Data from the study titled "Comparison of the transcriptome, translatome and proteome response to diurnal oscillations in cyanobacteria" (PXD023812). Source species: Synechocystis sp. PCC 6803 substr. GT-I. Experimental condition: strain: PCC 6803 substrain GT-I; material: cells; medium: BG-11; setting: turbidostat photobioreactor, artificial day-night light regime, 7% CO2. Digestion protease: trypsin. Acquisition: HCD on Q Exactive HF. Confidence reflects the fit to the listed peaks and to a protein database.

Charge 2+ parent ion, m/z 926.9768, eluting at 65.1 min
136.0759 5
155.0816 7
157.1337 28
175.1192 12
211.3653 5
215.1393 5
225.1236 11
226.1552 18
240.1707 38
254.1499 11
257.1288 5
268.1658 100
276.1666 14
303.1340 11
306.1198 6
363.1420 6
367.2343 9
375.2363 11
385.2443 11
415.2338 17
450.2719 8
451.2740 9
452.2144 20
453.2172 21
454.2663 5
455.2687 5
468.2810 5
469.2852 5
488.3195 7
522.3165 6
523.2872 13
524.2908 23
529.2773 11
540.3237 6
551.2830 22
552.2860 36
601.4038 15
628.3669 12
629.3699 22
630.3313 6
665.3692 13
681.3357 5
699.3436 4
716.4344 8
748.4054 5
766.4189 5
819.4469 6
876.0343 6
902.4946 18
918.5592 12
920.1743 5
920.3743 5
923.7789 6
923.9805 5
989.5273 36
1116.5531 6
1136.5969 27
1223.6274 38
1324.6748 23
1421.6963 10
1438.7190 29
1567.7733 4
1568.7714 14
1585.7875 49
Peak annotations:
175.12: y1 +R
276.17: y2 +T
375.24: y3 +V
488.32: y4 +L
601.40: y5 +L
716.43: y6 +D
902.49: y8 +GE
989.53: y9 +S
1136.60: y10 +F
1223.63: y11 +S
1324.67: y12 +T
1438.72: y13 +N
1585.79: y14 +F
268.17: b2 +(+26)-LQ
415.23: b3 +F
529.28: b4 +N
630.33: b5 +T
1421.70: y13-NH3
1567.77: y14-H2O
1568.77: y14-NH3
699.34: b6-H2O
240.17: a2
Hits:
1. (+26)-LQFNTSFSGEDLLVTR, highly likely, 85%
Mods: an acetaldehyde adduct on the N-terminus
Precursor mass error: +1.3 ppm
Backbone bonds with an ion: 13 of 15
From protein: Slr1841 protein (slr1841, P73409)
Species: Synechocystis sp.
Measured neutral mass: 1851.939 Da